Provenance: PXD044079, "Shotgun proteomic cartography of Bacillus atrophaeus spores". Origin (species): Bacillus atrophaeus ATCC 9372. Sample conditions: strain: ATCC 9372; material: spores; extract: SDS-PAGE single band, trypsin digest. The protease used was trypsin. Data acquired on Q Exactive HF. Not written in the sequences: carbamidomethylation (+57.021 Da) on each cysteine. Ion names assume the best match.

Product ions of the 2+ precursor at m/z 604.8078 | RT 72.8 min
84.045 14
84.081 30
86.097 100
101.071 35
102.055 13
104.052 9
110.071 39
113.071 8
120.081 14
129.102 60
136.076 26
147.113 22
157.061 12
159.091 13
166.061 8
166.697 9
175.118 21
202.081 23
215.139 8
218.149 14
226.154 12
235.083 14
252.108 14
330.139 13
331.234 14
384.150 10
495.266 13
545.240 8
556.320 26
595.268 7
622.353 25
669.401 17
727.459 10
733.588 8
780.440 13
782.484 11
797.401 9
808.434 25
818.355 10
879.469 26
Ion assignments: y1 +K (147.113), y2 +A (218.149), y3 +L (331.234), y5 +YQ (622.353), y6 +W (808.434), y7 +A (879.469), b2 +SN (202.081), b3 +Q (330.139), y1-H2O (129.102), b4-NH3 (384.150), imm Q-NH3 (84.045), imm K-NH3 (84.081), imm L/I (86.097), imm Q (101.071), imm Y (136.076), imm W (159.091)
Rank 1: SNQAWYQLAK
Confidence: very strong, 99%
PTMs: none
Chemical formula: C55H81N15O16
Calculated mass: 1207.5986 Da
Precursor mass error: +2.0 ppm
Share of listed intensity explained: 59%
Backbone bonds with an ion: 7 of 9
Source protein: FAD dependent oxidoreductase (BATR1942_02395, A0ABM5LUB5)
Measured neutral mass: 1207.601 Da